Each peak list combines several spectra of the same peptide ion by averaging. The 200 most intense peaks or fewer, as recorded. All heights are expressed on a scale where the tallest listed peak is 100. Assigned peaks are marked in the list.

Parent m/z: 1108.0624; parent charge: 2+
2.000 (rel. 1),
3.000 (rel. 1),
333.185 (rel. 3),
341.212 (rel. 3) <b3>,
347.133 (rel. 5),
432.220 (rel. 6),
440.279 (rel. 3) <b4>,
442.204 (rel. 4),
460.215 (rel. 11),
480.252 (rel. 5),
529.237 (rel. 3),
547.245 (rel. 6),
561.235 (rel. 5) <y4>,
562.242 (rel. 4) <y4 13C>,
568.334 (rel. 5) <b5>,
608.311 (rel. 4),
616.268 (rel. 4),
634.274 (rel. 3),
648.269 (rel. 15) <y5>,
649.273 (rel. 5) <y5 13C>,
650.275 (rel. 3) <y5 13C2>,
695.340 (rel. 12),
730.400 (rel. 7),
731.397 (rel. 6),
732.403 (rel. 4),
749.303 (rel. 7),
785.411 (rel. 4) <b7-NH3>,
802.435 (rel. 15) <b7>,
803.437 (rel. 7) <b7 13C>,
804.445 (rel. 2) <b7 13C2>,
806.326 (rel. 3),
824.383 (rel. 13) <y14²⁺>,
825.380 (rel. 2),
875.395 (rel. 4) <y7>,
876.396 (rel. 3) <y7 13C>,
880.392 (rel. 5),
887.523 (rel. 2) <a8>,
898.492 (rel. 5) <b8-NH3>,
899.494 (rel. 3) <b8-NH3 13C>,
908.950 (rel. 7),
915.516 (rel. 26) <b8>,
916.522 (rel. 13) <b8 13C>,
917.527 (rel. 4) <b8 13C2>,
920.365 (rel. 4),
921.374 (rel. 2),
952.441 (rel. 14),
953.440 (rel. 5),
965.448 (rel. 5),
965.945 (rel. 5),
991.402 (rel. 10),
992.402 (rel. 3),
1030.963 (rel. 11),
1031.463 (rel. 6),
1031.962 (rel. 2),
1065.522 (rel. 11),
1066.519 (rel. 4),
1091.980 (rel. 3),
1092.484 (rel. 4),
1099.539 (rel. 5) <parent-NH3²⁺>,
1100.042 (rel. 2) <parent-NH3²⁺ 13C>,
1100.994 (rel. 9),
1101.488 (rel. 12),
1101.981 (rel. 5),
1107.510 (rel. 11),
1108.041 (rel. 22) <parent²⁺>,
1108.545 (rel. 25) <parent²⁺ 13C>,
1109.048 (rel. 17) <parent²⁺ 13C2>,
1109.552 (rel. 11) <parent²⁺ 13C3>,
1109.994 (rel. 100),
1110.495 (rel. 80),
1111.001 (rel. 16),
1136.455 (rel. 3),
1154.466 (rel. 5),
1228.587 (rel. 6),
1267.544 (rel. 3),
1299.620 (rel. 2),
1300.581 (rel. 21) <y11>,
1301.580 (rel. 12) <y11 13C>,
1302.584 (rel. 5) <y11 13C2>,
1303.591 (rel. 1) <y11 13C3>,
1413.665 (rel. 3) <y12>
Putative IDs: {"ILNVQYAIPDNVNISPEC[Carbamidomethyl]R": "90%"}
Intensity explained: 37%
Stretches of unproven order: I1-N3, Y6-A7, P9-V12, N13-I14, P16-R19

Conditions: Species of origin: Zea mays. The spectra were recorded with CID fragmentation.